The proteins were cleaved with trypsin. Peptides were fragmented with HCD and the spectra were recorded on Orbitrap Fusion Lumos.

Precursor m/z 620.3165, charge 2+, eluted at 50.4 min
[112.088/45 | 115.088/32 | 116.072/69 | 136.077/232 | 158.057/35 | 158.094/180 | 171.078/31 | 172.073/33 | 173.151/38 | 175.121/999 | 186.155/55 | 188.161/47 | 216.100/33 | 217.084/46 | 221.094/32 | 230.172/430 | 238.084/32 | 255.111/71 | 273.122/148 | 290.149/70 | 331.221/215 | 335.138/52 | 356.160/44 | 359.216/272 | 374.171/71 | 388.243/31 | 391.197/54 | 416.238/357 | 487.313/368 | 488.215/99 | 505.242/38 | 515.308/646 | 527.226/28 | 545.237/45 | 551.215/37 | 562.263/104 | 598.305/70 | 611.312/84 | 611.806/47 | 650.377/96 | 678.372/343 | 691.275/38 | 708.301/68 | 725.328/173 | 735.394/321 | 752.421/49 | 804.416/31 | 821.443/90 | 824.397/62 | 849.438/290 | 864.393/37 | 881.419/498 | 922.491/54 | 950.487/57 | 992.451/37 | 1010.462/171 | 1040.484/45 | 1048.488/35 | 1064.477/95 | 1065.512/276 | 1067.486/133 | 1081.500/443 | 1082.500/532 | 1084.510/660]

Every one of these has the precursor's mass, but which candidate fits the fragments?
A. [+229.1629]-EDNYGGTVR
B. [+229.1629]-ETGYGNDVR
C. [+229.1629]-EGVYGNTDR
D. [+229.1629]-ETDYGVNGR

It's C: [+229.1629]-EGVYGNTDR. Count of matched b and y ions: 4 for A, 4 for B, 16 for C and 4 for D.

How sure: 99%
Annotation: {"immonium R-NH3": 112.088, "immonium Y": 136.077, "y1-NH3": 158.094, "internal GN": 172.073, "y1": 175.121, "internal NT": 216.100, "internal TD": 217.084, "internal YG": 221.094, "whole tag": 230.172, "y2-NH3": 273.122, "y2": 290.149, "a1": 331.221, "internal YGN": 335.138, "b1": 359.216, "y3-NH3": 374.171, "a2": 388.243, "y3": 391.197, "b2": 416.238, "a3": 487.313, "y4-NH3": 488.215, "y4": 505.242, "b3": 515.308, "y5-NH3": 545.237, "y5": 562.263, "prec-H2O++": 611.312, "prec-NH3++": 611.806, "a4": 650.377, "b4": 678.372, "y6-NH3": 708.301, "y6": 725.328, "b5": 735.394, "a6": 821.443, "y7": 824.397, "b6": 849.438, "y8-NH3": 864.393, "y8": 881.419, "a7": 922.491, "b7": 950.487, "b8-NH3": 1048.488, "b8": 1065.512}